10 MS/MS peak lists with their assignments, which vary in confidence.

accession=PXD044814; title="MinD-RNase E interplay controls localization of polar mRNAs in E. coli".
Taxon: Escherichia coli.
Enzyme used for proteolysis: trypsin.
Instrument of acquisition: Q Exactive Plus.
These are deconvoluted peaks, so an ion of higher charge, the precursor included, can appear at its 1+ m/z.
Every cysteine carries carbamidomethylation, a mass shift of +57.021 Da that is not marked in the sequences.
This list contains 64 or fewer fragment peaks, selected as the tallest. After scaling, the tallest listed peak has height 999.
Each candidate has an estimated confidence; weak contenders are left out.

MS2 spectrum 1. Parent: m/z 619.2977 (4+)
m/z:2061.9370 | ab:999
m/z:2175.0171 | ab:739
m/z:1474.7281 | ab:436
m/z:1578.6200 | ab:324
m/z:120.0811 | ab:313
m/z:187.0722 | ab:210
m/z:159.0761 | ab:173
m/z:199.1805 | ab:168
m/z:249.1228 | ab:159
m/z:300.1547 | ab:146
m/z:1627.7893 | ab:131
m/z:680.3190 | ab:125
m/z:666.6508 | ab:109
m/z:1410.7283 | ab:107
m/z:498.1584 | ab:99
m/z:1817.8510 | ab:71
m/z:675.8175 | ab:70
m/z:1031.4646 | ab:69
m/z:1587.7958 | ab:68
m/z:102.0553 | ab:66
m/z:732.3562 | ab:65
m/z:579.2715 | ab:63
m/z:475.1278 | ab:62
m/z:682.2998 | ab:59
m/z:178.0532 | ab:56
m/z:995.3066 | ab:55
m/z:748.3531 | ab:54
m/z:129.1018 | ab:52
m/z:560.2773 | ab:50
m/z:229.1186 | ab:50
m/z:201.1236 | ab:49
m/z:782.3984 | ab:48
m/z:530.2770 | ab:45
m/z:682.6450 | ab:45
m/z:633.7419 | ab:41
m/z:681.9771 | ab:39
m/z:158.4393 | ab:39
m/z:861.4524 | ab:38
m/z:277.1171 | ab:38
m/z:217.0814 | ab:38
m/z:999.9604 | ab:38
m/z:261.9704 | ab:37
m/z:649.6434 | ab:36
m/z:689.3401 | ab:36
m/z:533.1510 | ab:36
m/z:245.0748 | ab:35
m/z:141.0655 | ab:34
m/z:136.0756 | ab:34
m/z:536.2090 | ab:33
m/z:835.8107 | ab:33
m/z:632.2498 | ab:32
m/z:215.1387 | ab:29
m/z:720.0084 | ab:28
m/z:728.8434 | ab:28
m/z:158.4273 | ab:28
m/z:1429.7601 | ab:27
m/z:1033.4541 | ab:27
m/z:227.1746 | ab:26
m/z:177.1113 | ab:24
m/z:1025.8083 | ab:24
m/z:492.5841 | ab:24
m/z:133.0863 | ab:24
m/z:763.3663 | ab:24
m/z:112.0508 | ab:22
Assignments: 579.2715: y4; 680.3190: y5 +T; 689.3401: y11 2+; 1474.7281: y12 +P; 1587.7958: y13 +L; 1817.8510: y15 +DD; 649.6434: y16 3+ +E; 2061.9370: y17 +D; 1031.4646: y17 2+; 2175.0171: y18 +I; 763.3663: y19 3+ +I; 187.0722: b2 +GE; 300.1547: b3 +I; 1410.7283: y12-CH4SO; 159.0761: a2; 199.1805: II-CO internal; 201.1236: ID-CO internal; 217.0814: DE-CO internal; 227.1746: II internal; 229.1186: ID internal; 245.0748: DE internal; 475.1278: DEDD internal; 102.0553: imm. E; 120.0811: imm. F
Call: GEIIDEDDLPIKM[+15.9949]TAHTPCFR
Confidence: 0.99
Theoretical neutral mass: 2473.1617 Da | Explained intensity: 65% | From protein: Serine--tRNA ligase (serS, P0A8L3) | Taxon: Escherichia coli | Measured neutral mass: 2473.162 Da

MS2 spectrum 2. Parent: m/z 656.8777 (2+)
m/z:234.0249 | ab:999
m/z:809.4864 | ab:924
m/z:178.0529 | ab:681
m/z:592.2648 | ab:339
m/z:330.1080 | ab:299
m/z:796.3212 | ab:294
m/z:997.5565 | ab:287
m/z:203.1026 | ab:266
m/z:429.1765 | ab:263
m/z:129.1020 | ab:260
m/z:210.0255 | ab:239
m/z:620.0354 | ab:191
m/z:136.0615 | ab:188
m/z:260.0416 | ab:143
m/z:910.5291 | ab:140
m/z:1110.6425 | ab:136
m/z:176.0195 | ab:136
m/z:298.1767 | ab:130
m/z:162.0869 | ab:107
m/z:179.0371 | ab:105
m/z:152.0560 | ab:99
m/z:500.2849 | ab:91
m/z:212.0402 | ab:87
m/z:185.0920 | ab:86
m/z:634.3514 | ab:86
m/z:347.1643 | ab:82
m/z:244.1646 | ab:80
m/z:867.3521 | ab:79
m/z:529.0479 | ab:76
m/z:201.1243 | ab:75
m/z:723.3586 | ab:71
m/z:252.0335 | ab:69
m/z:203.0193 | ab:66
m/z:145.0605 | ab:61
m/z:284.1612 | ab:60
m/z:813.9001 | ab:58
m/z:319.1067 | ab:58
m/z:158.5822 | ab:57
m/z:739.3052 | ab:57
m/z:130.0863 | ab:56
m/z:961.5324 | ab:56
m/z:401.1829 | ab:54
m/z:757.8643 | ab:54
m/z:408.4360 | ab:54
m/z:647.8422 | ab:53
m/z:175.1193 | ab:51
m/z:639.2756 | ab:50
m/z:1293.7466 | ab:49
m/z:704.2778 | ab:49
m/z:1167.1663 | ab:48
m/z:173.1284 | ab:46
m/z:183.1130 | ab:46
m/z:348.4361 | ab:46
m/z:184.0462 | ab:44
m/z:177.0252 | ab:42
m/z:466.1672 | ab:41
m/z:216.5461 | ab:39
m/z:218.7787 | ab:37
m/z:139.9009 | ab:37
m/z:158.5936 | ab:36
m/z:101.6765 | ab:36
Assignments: 244.1646: y2 +PK; 500.2849: y5 +AGQ; 809.4864: y8 +PLV; 910.5291: y9 +T; 997.5565: y10 +S; 1110.6425: y11 +L; 203.1026: b2 +TT; 129.1020: y1-H2O; 130.0863: y1-NH3; 185.0920: b2-H2O; 298.1767: b3-H2O
Call: TTLSTPLVAGQPK
Confidence: 0.99
Theoretical neutral mass: 1311.7398 Da | Explained intensity: 29% | From protein: Flagellar protein FliL (fliL, P0ABY0) | Taxon: Escherichia coli | Measured neutral mass: 1311.741 Da

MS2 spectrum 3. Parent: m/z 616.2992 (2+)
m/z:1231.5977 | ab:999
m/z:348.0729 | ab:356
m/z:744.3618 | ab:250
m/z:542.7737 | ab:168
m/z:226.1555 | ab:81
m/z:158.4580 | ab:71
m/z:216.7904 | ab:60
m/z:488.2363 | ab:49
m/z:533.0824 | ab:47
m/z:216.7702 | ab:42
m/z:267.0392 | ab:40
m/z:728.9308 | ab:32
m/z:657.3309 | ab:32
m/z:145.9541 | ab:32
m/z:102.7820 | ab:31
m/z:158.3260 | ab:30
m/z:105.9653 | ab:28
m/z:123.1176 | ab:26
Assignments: 488.2363: y4; 657.3309: b6; 744.3618: b7 +S; 542.7737: b10 2+ +PKD; 1231.5977: precursor
Call: SRVENASPKDE
Confidence: 0.90
Theoretical neutral mass: 1230.5840 Da | Explained intensity: 63% | From protein: Integration host factor subunit alpha (ihfA, P0A6X9) | Taxon: Escherichia coli | Measured neutral mass: 1230.584 Da

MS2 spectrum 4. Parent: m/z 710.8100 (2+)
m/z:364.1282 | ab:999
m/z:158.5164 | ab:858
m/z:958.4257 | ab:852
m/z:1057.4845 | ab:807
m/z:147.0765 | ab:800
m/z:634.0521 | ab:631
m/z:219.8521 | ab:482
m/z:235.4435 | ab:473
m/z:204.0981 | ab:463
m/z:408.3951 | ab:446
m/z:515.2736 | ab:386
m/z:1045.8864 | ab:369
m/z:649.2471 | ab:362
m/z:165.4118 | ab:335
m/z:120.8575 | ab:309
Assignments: 147.0765: y1 +Q; 204.0981: y2 +G; 364.1282: y3 +C; 515.2736: b4; 958.4257: b8; 1057.4845: b9 +V
Call: LMRNPGCEVCGQ
Confidence: 0.90
Theoretical neutral mass: 1419.6057 Da | Explained intensity: 50% | From protein: Molybdopterin-synthase adenylyltransferase (moeB, P12282) | Taxon: Escherichia coli | Measured neutral mass: 1419.605 Da

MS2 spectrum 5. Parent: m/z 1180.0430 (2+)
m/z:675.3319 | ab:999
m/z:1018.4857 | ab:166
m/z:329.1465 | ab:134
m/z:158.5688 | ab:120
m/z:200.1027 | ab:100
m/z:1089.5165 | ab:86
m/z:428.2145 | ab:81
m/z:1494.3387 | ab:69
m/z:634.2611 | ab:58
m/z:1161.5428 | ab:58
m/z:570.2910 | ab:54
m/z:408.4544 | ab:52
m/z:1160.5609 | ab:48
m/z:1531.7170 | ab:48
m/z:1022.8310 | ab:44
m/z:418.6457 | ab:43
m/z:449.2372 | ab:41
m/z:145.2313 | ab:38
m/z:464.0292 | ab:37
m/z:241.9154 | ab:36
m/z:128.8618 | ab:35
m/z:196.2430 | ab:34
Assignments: 449.2372: y4; 675.3319: y6 +PE; 1018.4857: y10; 1089.5165: y11 +A; 1160.5609: y12 +A; 200.1027: b2 +AQ; 329.1465: b3 +E; 428.2145: b4 +V; 570.2910: PEQSK internal
Call: AQEVTADNNQQAASGAQPEQSKS
Confidence: 0.90
Theoretical neutral mass: 2358.0684 Da | Explained intensity: 72% | From protein: Multidrug efflux pump subunit AcrA (acrA, P0AE07) | Taxon: Escherichia coli | Measured neutral mass: 2358.071 Da

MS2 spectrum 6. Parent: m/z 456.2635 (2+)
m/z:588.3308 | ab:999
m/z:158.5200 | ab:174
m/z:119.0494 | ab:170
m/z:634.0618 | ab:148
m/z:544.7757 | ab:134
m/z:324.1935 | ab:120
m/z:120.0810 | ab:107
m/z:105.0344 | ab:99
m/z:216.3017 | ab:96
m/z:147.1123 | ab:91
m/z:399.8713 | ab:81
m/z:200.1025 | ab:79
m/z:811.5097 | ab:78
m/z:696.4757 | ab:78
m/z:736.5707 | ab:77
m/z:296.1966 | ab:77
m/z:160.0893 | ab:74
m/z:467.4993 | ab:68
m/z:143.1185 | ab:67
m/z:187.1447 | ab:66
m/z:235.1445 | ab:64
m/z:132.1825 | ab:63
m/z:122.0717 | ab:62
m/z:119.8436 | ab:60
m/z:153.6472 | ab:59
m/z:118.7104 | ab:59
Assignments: 147.1123: y1 +K; 588.3308: y5; 324.1935: b3 +[-17.0265]-QLV; 296.1966: a3
Call: [-17.0265]-QLVAQLEK
Confidence: 0.60
Other contenders: other - 0.40
Measured neutral mass: 910.512 Da

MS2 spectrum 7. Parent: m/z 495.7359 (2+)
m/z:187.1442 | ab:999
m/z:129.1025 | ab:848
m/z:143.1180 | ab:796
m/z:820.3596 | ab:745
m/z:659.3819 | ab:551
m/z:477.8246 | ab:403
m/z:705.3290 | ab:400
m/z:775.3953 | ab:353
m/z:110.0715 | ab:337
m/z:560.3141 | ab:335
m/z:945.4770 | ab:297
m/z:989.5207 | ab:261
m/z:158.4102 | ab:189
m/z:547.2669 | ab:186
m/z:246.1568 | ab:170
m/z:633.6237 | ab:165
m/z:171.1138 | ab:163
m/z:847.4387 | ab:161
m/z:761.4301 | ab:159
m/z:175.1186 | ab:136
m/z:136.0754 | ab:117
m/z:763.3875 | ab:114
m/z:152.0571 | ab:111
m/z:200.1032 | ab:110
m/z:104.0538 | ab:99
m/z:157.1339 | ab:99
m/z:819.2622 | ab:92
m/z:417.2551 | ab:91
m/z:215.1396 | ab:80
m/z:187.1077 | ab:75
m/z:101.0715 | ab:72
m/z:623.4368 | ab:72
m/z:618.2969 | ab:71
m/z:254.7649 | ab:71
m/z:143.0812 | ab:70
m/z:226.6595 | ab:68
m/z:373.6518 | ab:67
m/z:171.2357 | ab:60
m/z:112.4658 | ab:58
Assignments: 175.1186: y1 +R; 547.2669: y4 +WEG; 618.2969: y5 +A; 705.3290: y6 +S; 820.3596: y7 +D; 171.1138: b2 +AV; 143.1180: a2
Call: AVDSAWEGR
Confidence: 0.99
Theoretical neutral mass: 989.4567 Da | Explained intensity: 27% | From protein: Endolytic murein transglycosylase (mltG, P28306) | Taxon: Escherichia coli | Measured neutral mass: 989.457 Da

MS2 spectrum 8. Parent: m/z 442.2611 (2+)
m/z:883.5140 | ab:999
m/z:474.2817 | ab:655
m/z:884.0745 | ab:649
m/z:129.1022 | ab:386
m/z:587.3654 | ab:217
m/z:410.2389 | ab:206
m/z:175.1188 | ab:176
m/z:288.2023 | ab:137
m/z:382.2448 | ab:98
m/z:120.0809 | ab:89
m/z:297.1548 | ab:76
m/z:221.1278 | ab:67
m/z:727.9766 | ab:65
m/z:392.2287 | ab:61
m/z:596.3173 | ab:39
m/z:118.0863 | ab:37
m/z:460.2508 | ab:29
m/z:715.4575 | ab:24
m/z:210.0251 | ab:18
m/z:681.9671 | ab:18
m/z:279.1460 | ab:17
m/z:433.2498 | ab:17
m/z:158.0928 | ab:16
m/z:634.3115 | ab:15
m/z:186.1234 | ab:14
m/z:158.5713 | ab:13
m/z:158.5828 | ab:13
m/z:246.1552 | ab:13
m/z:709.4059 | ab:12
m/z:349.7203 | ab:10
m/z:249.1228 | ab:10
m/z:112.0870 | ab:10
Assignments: 175.1188: y1 +R; 288.2023: y2 +I; 474.2817: y3 +W; 587.3654: y4 +I; 715.4575: y5 +K; 297.1548: b3 +[-17.0265]-QGK; 410.2389: b4 +I; 596.3173: b5 +W; 709.4059: b6 +I; 158.0928: y1-NH3; 349.7203: y5-NH3 2+; 279.1460: b3-H2O; 392.2287: b4-H2O; 382.2448: a4; 883.5140: precursor; 112.0870: imm. R-NH3
Call: [-17.0265]-QGKIWIR
Confidence: 0.99
Theoretical neutral mass: 882.5076 Da | Explained intensity: 65% | From protein: Large ribosomal subunit protein uL16 (rplP, P0ADY9) | Taxon: Escherichia coli | Measured neutral mass: 882.508 Da

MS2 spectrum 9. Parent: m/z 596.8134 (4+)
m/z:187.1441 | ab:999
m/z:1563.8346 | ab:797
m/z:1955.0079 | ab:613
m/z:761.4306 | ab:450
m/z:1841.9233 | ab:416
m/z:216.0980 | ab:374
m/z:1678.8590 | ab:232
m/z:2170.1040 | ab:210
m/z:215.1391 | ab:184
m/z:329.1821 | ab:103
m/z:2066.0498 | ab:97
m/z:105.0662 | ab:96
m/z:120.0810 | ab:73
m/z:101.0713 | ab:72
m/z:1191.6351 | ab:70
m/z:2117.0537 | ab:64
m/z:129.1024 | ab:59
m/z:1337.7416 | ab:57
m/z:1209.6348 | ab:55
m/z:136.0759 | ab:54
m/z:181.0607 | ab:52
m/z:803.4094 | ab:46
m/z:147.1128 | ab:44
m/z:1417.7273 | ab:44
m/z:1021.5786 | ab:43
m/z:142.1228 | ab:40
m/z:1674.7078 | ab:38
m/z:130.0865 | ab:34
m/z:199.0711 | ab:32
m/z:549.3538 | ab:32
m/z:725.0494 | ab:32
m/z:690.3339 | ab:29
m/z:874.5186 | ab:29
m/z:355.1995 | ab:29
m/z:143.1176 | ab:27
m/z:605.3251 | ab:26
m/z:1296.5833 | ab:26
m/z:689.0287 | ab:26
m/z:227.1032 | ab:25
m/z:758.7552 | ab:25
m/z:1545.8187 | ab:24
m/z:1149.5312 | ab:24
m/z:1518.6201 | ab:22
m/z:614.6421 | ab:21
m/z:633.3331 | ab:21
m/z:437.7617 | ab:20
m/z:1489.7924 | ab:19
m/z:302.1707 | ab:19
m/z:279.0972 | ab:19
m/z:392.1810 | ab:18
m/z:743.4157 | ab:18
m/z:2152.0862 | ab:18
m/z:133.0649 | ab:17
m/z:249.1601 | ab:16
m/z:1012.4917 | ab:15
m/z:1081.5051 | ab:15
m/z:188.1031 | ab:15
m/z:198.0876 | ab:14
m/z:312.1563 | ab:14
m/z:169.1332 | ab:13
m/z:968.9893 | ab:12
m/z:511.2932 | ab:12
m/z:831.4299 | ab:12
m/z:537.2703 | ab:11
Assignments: 147.1128: y1 +K; 549.3538: y4 +RFV; 761.4306: y6 +PD; 874.5186: y7 +L; 437.7617: y7 2+; 1021.5786: y8 +F; 511.2932: y8 2+; 1209.6348: y10 +GM; 605.3251: y10 2+; 1337.7416: y11 +K; 1563.8346: y13 +PE; 1678.8590: y14 +D; 1841.9233: y15 +Y; 614.6421: y15 3+; 1955.0079: y16 +L; 2170.1040: y18 +SQ; 215.1391: b2 +TI; 302.1707: b3 +S; 129.1024: y1-H2O; 130.0865: y1-NH3; 743.4157: y6-H2O; 1191.6351: y10-H2O; 1545.8187: y13-H2O; 831.4299: y14-NH3 2+; 2066.0498: y17-NH3; 2152.0862: y18-H2O; 187.1441: a2; 188.1031: SQ-CO internal; 198.0876: SQ-H2O internal; 216.0980: SQ internal; 227.1032: PE internal; 279.0972: YD internal; 329.1821: ISQ internal; 355.1995: PEK internal; 392.1810: LYD internal; 101.0713: imm. Q; 120.0810: imm. F; 136.0759: imm. Y
Call: TISQLYDPEKGMFLPDRFVK
Confidence: 0.99
Theoretical neutral mass: 2383.2246 Da | Explained intensity: 87% | From protein: Methionine--tRNA ligase (metG, Q8X7E7) | Taxon: Escherichia coli | Measured neutral mass: 2383.224 Da

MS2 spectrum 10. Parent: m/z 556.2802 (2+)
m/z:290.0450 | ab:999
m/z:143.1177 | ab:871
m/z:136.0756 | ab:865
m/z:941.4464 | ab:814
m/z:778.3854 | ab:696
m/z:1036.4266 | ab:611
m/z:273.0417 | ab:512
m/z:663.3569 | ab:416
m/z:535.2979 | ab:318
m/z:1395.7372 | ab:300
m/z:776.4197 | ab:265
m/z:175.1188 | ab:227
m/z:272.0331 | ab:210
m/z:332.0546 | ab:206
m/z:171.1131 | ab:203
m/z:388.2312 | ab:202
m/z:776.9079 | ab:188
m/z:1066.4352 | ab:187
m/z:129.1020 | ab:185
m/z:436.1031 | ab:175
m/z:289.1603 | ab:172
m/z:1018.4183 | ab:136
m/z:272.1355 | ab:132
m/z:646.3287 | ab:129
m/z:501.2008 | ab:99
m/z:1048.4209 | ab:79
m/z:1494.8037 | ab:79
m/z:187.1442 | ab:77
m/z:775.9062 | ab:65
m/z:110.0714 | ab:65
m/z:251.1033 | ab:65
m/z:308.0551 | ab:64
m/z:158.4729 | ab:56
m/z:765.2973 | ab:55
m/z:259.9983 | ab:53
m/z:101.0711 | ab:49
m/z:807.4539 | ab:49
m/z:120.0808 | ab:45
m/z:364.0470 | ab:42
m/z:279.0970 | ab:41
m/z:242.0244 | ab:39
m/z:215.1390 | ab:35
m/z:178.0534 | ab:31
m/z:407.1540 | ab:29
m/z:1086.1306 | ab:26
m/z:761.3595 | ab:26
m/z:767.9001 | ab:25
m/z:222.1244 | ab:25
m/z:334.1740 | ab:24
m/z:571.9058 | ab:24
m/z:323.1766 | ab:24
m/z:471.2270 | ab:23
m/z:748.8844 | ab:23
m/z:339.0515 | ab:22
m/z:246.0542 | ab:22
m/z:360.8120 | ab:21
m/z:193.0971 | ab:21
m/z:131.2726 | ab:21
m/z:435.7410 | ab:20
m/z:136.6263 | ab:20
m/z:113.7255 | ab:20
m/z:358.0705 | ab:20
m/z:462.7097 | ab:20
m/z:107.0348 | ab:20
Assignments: 175.1188: y1 +R; 289.1603: y2 +N; 388.2312: y3 +V; 535.2979: y4 +F; 663.3569: y5 +Q; 778.3854: y6 +D; 941.4464: y7 +Y; 471.2270: y7 2+; 171.1131: b2 +GI; 334.1740: b3 +Y; 272.1355: y2-NH3; 646.3287: y5-NH3; 761.3595: y6-NH3; 462.7097: y7-NH3 2+; 143.1177: a2; 251.1033: YD-CO internal; 279.0970: YD internal; 407.1540: YDQ internal; 101.0711: imm. Q; 120.0808: imm. F; 136.0756: imm. Y
Call: GIYDQFVNR
Confidence: 0.99
Theoretical neutral mass: 1110.5458 Da | Explained intensity: 51% | From protein: Lactaldehyde dehydrogenase (aldA, P25553) | Taxon: Escherichia coli | Measured neutral mass: 1110.546 Da